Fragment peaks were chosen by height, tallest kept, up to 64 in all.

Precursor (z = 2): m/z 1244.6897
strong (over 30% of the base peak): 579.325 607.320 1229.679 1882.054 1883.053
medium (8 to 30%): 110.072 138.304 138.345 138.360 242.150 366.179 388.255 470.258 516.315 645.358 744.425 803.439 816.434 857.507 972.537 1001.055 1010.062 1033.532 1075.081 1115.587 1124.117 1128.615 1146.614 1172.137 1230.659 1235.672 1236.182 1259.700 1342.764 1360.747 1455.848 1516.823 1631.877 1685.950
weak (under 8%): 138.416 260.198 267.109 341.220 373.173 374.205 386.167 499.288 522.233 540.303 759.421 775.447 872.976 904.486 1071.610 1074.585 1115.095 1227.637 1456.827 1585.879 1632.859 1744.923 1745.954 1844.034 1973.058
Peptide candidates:
#1 LQVEHPVTELITGVDLVEQQIK: high
Molecular formula: C111H186N28O36 | Calculated mass: 2487.3585 Da | Matched intensity: 87% | Bond coverage: 18 of 21 | From protein: Pyruvate carboxylase (Celly_2420, F0RHH1) | Protein positions: 292-313 | Taxon: Cellulophaga lytica | Observed mass: 2487.365 Da
Marked peaks: 607.320 b5, 1883.053 y17 M+1, 579.325 a5, 1882.054 y17, 1229.679 y11, 645.358 y5, 1236.182 parent-NH3(2+), 1010.062 y18(2+), 1259.700 b11, 857.507 y7, 803.439 b7, 242.150 b2, 1146.614 b10, 1342.764 y12, 1128.615 y10, 516.315 y4, 1033.532 b9, 816.434 b15(2+), 470.258 b4, 1115.587 y20-NH3(2+), 972.537 y8, 388.255 y3, 1516.823 b14, 1001.055 y18-H2O(2+), 1124.117 y20(2+), 744.425 y6, 1455.848 y13, 1235.672 parent-H2O(2+), 366.179 VEH internal, 110.072 imm H, 1075.081 y19(2+) M+1, 1685.950 y15, 1631.877 b15, 1360.747 b12, 1115.095 b20(2+), 904.486 b8, 1844.034 b17, 341.220 b3, 872.976 b16(2+), 260.198 y2, 499.288 y4-NH3, 373.173 TGVD internal, 1744.923 b16, 540.303 PVTEL internal, 1074.585 y19(2+), 267.109 EH internal, 775.447 a7, 1071.610 y9, 386.167 EQQ internal, 1973.058 b18

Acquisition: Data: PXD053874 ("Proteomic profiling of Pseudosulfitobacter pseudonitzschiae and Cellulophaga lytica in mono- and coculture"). The study covers Cellulophaga lytica and Pseudosulfitobacter pseudonitzschiae. Cells harvested from RMAR agar plates, lysed in SDS/DTT buffer by sonication, digested using protein aggregation capture on microparticles; nano-LC (nLC1000) Orbitrap Exploris 480 data-dependent MS/MS, label-free quantification with MaxQuant. Sample details: material: cells from agar colonies; medium: RMAR agar (1.2% agar). Digestion protease: trypsin. Mass spectrometer: Orbitrap Exploris 480. Fragmentation method: HCD.